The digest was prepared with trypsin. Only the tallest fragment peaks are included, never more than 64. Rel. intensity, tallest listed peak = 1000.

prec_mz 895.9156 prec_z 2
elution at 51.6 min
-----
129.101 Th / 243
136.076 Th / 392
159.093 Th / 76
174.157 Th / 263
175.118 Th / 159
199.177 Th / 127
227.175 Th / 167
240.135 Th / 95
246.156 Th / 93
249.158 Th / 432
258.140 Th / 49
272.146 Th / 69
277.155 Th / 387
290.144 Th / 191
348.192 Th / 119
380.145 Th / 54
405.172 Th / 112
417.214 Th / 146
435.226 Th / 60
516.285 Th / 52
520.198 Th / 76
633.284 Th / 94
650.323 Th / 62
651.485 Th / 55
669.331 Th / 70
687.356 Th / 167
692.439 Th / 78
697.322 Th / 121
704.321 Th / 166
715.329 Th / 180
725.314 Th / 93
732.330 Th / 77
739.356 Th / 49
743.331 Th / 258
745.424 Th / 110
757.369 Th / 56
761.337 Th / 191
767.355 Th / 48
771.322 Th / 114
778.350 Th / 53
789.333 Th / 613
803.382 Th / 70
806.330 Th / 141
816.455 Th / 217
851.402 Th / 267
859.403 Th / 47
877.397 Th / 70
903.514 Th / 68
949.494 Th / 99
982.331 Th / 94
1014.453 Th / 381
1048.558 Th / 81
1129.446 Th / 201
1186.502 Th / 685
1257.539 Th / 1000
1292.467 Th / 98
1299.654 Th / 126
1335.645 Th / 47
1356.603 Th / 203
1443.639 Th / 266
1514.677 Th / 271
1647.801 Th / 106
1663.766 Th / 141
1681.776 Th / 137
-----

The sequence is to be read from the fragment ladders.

Precursor m/z 895.9156, charge 2+, neutral mass 1789.817 Da.

The y series goes from the C-terminus, and its starting value is water plus a proton (19.018):
y1 175.118: +156.100 = R
y2 290.144: +115.026 = D
y3 405.172: +115.028 = D
y4 520.198: +115.026 = D
y5 633.284: +113.086 = L/I
y6 704.321: +71.037 = A
y8 1014.453: +310.132 = a gap, perhaps F + Y
y10 1186.502: +172.049 = a gap, perhaps D + G
y11 1257.539: +71.037 = A
y12 1356.603: +99.064 = V
y13 1443.639: +87.036 = S
y14 1514.677: +71.038 = A
Between the last y ion and the whole peptide (MH+): 276.15 = a gap, perhaps L/I + Y

b series, N-terminal residue first, counted from a proton (1.007):
b2 277.155: +276.148 = a gap, perhaps L/I + Y
b3 348.192: +71.037 = A
b4 435.226: +87.034 = S

From these steps alone: (276.148 Da)ASVA(172.049 Da)(310.132 Da)ALDDDR. Read L as L or I.

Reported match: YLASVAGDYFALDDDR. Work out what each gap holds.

- YL: calculated 276.147, observed 276.148
- GD: calculated 172.048, observed 172.049
- YF: calculated 310.132, observed 310.132
Its calculated mass is 1789.816 Da, and the precursor gives 1789.817.

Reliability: 99%
Fragment annotation: 136.076 -> imm. Y | 175.118 -> y1 | 249.158 -> a2 | 277.155 -> b2 | 290.144 -> y2 | 348.192 -> b3 | 405.172 -> y3 | 417.214 -> b4-H2O | 435.226 -> b4 | 516.285 -> b5-H2O | 520.198 -> y4 | 633.284 -> y5 | 704.321 -> y6 | 1014.453 -> y8 | 1186.502 -> y10 | 1257.539 -> y11 | 1356.603 -> y12 | 1443.639 -> y13 | 1514.677 -> y14